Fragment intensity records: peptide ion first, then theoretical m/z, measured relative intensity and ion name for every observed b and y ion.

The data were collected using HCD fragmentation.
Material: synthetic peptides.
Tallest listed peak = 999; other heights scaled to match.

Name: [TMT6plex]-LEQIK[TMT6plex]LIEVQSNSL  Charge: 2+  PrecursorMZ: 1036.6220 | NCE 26
m=1729.990 i=20 <y13>
m=1653.035 i=20 <b10>
m=1524.977 i=180 <b9>
m=1425.908 i=100 <b8>
m=1359.804 i=90 <y10>
m=1296.865 i=190 <b7>
m=1183.781 i=90 <b6>
m=1070.697 i=110 <b5>
m=1002.547 i=30 <y9>
m=971.075 i=899 <b13^2>
m=927.559 i=679 <b12^2>
m=889.463 i=50 <y8>
m=870.537 i=480 <b11^2>
m=827.021 i=999 <b10^2>
m=776.378 i=90 <y7>
m=762.992 i=649 <b9^2>
m=713.458 i=609 <b8^2>
m=648.936 i=300 <b7^2>
m=647.336 i=70 <y6>
m=600.355 i=70 <b3>
m=548.267 i=180 <y5>
m=472.297 i=120 <b2>
m=420.209 i=30 <y4>
m=343.254 i=90 <b1>
m=333.177 i=20 <y3>

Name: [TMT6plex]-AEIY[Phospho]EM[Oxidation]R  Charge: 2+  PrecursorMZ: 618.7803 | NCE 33
m=1062.442 i=160 <b6>
m=936.353 i=30 <y6>
m=915.406 i=999 <b5>
m=807.311 i=100 <y5>
m=786.364 i=350 <b4>
m=694.227 i=50 <y4>
m=543.334 i=470 <b3>
m=430.250 i=529 <b2>
m=322.154 i=559 <y2>
m=301.207 i=390 <b1>
m=175.119 i=719 <y1>

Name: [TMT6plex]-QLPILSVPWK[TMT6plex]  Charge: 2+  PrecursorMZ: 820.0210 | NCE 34
m=1281.813 i=30 <y9>
m=1263.766 i=20 <b9>
m=1168.729 i=180 <y8>
m=1071.676 i=10 <y7>
m=980.634 i=90 <b7>
m=958.592 i=60 <y6>
m=881.566 i=130 <b6>
m=845.508 i=100 <y5>
m=794.534 i=100 <b5>
m=758.476 i=90 <y4>
m=681.450 i=120 <b4>
m=659.408 i=999 <y3>
m=641.410 i=20 <y9^2>
m=568.366 i=40 <b3>
m=562.355 i=40 <y2>
m=471.313 i=689 <b2>
m=376.276 i=310 <y1>
m=358.229 i=849 <b1>

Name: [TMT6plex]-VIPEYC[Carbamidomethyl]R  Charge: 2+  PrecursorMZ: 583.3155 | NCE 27
m=991.512 i=100 <b6>
m=837.392 i=529 <y6>
m=831.481 i=260 <b5>
m=724.308 i=669 <y5>
m=668.418 i=809 <b4>
m=498.213 i=699 <y3>
m=442.323 i=999 <b2>
m=329.239 i=759 <b1>
m=175.119 i=460 <y1>

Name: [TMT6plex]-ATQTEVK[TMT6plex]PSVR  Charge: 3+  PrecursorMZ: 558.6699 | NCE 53
m=1144.689 i=20 <y8>
m=1043.641 i=20 <y7>
m=914.598 i=20 <y6>
m=859.472 i=60 <b6>
m=760.404 i=210 <b5>
m=631.361 i=140 <b4>
m=608.869 i=10 <b7^2>
m=530.314 i=280 <b3>
m=458.272 i=360 <y4>
m=457.803 i=30 <y6^2>
m=402.255 i=340 <b2>
m=361.219 i=40 <y3>
m=301.207 i=549 <b1>
m=274.187 i=110 <y2>
m=175.119 i=999 <y1>

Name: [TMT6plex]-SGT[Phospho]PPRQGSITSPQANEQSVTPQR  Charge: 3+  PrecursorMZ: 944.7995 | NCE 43
m=1799.888 i=50 <y17>
m=1542.751 i=150 <y14>
m=1441.703 i=180 <y13>
m=1354.671 i=400 <y12>
m=1290.641 i=70 <b10>
m=1257.618 i=90 <y11>
m=1139.580 i=300 <y21^2>
m=1129.560 i=330 <y10>
m=1091.054 i=40 <y20^2>
m=1058.522 i=250 <y9>
m=1042.528 i=90 <y19^2>
m=944.480 i=200 <y8>
m=815.437 i=410 <y7>
m=687.378 i=330 <y6>
m=600.346 i=180 <y5>
m=555.238 i=70 <b3>
m=501.278 i=340 <y4>
m=400.230 i=959 <y3>
m=374.224 i=470 <b2>
m=317.202 i=480 <b1>
m=303.178 i=80 <y2>
m=175.119 i=999 <y1>

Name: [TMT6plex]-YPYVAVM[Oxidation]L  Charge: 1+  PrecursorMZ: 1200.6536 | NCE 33
m=1069.559 i=40 <b7>
m=922.524 i=450 <b6>
m=823.455 i=729 <b5>
m=808.427 i=70 <y7>
m=752.418 i=659 <b4>
m=653.350 i=470 <b3>
m=548.311 i=10 <y5>
m=490.286 i=110 <b2>
m=449.243 i=20 <y4>
m=393.234 i=999 <b1>
m=378.206 i=30 <y3>
m=279.137 i=70 <y2>

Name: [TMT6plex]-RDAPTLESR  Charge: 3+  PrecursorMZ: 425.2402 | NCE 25
m=773.415 i=190 <y7>
m=702.378 i=180 <y6>
m=605.325 i=120 <y5>
m=550.301 i=160 <b8^2>
m=506.785 i=999 <b7^2>
m=504.278 i=110 <y4>
m=442.264 i=160 <b6^2>
m=391.194 i=100 <y3>
m=385.722 i=90 <b5^2>
m=351.693 i=70 <y6^2>
m=286.671 i=180 <b3^2>
m=262.151 i=569 <y2>
m=251.153 i=490 <b2^2>
m=193.639 i=30 <b1^2>
m=175.119 i=300 <y1>

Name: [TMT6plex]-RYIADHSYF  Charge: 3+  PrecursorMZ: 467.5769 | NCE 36
m=848.483 i=80 <b5>
m=733.456 i=10 <b4>
m=536.790 i=50 <b7^2>
m=493.274 i=170 <b6^2>
m=424.745 i=999 <b5^2>
m=386.271 i=10 <b1>
m=367.232 i=20 <b4^2>
m=329.150 i=20 <y2>
m=166.086 i=60 <y1>